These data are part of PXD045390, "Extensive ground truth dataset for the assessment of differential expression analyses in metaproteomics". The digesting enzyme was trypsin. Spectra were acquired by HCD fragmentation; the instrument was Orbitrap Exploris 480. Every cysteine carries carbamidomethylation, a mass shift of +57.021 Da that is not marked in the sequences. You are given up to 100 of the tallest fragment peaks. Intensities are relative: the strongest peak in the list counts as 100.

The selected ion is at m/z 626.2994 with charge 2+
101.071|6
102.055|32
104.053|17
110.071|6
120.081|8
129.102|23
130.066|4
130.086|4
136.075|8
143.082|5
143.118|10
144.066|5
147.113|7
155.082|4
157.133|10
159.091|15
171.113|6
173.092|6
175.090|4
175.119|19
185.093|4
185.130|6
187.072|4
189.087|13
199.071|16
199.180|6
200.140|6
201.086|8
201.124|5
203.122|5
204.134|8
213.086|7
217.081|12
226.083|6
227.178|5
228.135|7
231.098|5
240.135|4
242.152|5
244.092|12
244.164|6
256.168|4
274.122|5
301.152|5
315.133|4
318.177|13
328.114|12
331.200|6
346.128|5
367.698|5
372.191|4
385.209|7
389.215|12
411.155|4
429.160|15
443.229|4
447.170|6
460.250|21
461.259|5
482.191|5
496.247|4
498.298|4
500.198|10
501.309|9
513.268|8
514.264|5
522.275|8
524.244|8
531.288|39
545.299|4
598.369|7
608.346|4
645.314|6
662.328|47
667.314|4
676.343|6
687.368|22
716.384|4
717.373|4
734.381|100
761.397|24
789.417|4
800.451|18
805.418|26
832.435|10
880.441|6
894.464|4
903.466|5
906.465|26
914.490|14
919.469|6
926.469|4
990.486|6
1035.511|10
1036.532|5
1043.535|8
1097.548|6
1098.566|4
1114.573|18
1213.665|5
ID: DTETAPISFDR (possible); alternatively DTETAPLSFDR (possible)
Ions assigned for the first candidate: 102.055 immonium E, 120.081 immonium F, 175.119 y1, 189.087 a2, 199.071 b2-H2O, 217.081 b2, 328.114 b3-H2O, 367.698 y6++, 429.160 b4-H2O, 447.170 b4, 500.198 b5-H2O, 524.244 y4, 734.381 y6, 805.418 y7, 906.465 y8, 1035.511 y9
Apparently also in the isolation window: KATTVGEINEAVMAAANGK [z=3] - 147.113 y1, 200.140 b2, 204.134 y2, 318.177 y3, 389.215 y4, 460.250 y5, 531.288 y6, 662.328 y7, 687.368 b7, 761.397 y8, 800.451 b8, 832.435 y9, 914.490 b9, 1043.535 b10, 1114.573 b11